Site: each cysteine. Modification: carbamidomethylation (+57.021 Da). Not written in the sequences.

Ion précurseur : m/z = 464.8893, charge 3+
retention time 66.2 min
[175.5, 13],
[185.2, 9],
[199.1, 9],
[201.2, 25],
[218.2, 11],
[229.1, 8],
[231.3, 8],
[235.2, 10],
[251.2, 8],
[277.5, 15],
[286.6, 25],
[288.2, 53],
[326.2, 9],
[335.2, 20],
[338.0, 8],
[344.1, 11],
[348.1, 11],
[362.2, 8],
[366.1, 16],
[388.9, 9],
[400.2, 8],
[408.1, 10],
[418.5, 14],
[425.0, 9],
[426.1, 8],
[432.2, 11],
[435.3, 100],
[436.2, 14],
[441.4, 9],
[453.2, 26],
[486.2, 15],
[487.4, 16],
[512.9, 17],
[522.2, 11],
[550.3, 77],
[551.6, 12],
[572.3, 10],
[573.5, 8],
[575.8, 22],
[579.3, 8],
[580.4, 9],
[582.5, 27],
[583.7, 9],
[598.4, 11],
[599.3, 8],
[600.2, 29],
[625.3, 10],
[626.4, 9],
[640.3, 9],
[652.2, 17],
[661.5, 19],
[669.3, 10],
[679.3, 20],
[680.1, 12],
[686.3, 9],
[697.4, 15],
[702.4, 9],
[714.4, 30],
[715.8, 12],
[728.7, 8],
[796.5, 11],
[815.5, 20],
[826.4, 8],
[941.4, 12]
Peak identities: y2 (288.2) | y3 (435.3) | y4 (550.3) | y5 (679.3) | b2 (229.1) | b3 (366.1) | b4 (453.2) | b5 (600.2) | b6 (714.4) | b7-NH3 (826.4) | y3 13C (436.2) | y5 13C (680.1)
Proposed sequence: DLHSFNEDFLR (99%)
Chemical formula: C62H89N17O20
Theoretical neutral mass: 1391.6470 Da
Matched intensity: 38%
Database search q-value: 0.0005
Species: Mus musculus
Precursor neutral mass: 1391.646 Da

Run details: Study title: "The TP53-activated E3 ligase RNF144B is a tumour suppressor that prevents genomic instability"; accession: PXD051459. Origin (species): Mus musculus. Conditions of this sample: material: oncogene-expressing (E1A, HRas G12V) mouse embryonic fibroblasts; genotype: Rnf144b knockdown (shRNA); medium: DMEM with 10% FBS. The peptides come from proteins digested with trypsin. For these measurements the instrument was Orbitrap Eclipse and fragmentation was done by HCD. Fragment tolerance: 0.5 m/z.